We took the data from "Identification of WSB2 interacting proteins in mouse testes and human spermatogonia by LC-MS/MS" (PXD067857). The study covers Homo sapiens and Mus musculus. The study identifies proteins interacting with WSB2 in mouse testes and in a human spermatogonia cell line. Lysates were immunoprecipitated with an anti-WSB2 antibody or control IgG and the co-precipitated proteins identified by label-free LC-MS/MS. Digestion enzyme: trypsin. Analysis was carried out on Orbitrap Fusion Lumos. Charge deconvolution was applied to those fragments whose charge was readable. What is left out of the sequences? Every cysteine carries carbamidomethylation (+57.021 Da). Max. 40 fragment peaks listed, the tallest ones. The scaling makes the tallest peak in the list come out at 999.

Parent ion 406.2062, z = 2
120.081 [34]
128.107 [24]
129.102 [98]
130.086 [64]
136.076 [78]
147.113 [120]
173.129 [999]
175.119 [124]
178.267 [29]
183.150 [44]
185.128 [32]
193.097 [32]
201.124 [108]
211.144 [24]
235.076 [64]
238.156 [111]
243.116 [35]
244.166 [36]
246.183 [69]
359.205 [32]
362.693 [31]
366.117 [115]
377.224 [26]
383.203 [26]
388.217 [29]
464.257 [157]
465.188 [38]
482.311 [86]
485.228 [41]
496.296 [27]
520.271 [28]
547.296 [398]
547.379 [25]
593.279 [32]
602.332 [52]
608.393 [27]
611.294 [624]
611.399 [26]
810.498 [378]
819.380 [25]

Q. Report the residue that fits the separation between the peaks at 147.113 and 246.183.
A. With a residue mass of 99.068, valine (V) matches the gap of 99.070.

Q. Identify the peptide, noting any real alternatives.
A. SIM(ox)SMVK [almost certain]

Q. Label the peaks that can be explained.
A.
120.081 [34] [?]
128.107 [24] [?]
129.102 [98] [y1-18]
130.086 [64] [y1-17]
136.076 [78] [?]
147.113 [120] [y1]
173.129 [999] [a2]
175.119 [124] [?]
178.267 [29] [?]
183.150 [44] [?]
185.128 [32] [?]
193.097 [32] [?]
201.124 [108] [b2]
211.144 [24] [?]
235.076 [64] [internal M(ox)S]
238.156 [111] [?]
243.116 [35] [?]
244.166 [36] [?]
246.183 [69] [y2]
359.205 [32] [?]
362.693 [31] [y6^2+]
366.117 [115] [internal M(ox)SM]
377.224 [26] [y3]
383.203 [26] [?]
388.217 [29] [?]
464.257 [157] [y4]
465.188 [38] [internal M(ox)SMV]
482.311 [86] [?]
485.228 [41] [?]
496.296 [27] [?]
520.271 [28] [?]
547.296 [398] [y5-64]
547.379 [25] [?]
593.279 [32] [y5-18]
602.332 [52] [?]
608.393 [27] [?]
611.294 [624] [y5]
611.399 [26] [?]
810.498 [378] [?]
819.380 [25] [?]

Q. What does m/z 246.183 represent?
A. The peak at m/z 246.183 belongs to y2, i.e. the last 2 residues (VK), charge 1+.

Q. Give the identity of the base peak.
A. Ion a2 is the peak at m/z 173.129: the first 2 residues (SI), charge 1+, minus CO.

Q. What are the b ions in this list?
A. b2.